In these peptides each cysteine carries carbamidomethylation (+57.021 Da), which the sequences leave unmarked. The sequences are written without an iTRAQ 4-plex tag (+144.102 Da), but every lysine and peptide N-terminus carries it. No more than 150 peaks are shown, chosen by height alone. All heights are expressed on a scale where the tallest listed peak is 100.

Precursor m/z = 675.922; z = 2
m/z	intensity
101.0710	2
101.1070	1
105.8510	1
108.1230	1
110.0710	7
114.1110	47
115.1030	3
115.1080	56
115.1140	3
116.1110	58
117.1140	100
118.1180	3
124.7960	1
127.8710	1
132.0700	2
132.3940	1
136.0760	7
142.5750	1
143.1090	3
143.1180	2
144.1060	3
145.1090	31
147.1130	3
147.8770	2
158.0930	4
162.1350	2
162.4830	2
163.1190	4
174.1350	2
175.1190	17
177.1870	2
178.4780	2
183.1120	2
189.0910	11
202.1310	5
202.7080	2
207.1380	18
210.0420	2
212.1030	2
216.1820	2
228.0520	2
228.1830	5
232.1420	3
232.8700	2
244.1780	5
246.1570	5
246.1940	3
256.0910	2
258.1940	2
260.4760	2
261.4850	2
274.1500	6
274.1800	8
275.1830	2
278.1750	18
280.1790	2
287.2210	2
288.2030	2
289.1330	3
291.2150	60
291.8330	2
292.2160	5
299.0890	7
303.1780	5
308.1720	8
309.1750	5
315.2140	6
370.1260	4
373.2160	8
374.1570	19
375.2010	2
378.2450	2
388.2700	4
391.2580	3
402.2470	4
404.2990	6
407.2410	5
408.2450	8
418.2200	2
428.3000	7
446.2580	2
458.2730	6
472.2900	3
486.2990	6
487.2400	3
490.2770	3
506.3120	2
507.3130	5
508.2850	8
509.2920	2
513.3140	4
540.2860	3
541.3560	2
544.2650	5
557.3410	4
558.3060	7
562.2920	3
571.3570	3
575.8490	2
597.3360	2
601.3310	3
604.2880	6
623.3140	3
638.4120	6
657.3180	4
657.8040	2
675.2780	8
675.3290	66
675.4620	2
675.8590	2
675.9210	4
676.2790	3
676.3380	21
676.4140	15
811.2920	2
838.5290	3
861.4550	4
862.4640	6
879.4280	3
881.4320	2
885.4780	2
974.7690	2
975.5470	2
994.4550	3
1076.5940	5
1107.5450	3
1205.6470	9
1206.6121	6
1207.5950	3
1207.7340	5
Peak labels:
m/z 291.2150: y1+ +K
m/z 404.2990: y2+ +I
m/z 541.3560: y3+ +H
m/z 638.4120: y4+ +P
m/z 838.5290: y6+ +IS
m/z 202.1310: b1+ +G
m/z 303.1780: b2+ +T
m/z 513.3140: b4+ +PL
m/z 174.1350: a1+
m/z 675.9210: p++
m/z 110.0710: Imm-H
m/z 145.1090: intact tag
m/z 114.1110: tag reporter
m/z 115.1030: tag reporter
m/z 115.1080: tag reporter
m/z 115.1140: tag reporter
m/z 116.1110: tag reporter
m/z 117.1140: tag reporter
m/z 118.1180: tag reporter iso1
m/z 292.2160: y1+ iso1
Sequence: GTPLISPHIK (very strong)
Mods: only the fixed ones | Calculated monoisotopic mass: 1349.8275 Da | Matched intensity: 43% | Cleavages seen: 7 of 9 | From protein: Fatty acid synthase (Fasn, P19096) | Protein's organism: Mus musculus | Neutral mass: 1349.829 Da | Order not fixed by the main ion series: P3-L4, I5-S6

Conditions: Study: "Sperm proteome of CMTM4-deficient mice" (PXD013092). The biological material was derived from Mus musculus. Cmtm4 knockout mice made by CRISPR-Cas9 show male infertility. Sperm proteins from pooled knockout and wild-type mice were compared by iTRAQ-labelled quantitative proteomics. Sample details: material: sperm; itraq mix: Cmtm4 knockout and wild type. Protease: trypsin. Tandem mass spectra were obtained on Q Exactive.